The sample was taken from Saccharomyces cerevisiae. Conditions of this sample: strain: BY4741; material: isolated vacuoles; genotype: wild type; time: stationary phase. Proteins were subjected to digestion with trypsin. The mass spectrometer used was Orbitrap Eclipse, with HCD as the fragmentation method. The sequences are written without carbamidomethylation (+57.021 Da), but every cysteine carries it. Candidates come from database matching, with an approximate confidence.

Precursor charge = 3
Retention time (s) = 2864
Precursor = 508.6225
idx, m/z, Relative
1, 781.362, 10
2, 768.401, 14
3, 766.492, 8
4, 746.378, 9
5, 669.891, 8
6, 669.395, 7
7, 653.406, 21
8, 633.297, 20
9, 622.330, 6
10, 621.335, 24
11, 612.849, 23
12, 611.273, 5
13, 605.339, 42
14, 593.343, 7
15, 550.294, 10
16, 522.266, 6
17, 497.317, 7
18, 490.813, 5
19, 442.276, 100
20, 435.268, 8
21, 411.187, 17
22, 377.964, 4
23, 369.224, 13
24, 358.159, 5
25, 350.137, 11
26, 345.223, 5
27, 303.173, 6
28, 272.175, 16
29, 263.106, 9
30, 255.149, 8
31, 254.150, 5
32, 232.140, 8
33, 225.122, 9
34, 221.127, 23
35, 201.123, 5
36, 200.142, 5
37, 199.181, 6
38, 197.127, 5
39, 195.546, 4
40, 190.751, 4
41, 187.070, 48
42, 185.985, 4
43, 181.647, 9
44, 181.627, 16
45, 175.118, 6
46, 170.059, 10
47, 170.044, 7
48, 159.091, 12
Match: WIDELTLGVKPPR (very high)
Monoisotopic mass: 1522.8508 Da | Precursor error: -3.3 ppm | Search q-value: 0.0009 | Neutral mass: 1522.846 Da | Order not shown by the fragments: D3-E4, L5-T6, G8-V9
Assigned peaks: 159.09 (imm W); 175.12 (y1); 255.15 (y2-NH3); 272.18 (y2); 358.16 (internal IDE); 369.22 (y3); 490.81 (y9 2+); 497.32 (y4); 612.85 (y11 2+); 653.41 (y6); 669.40 (y12 2+); 669.89 (y12 2+ 13C); 766.49 (y7)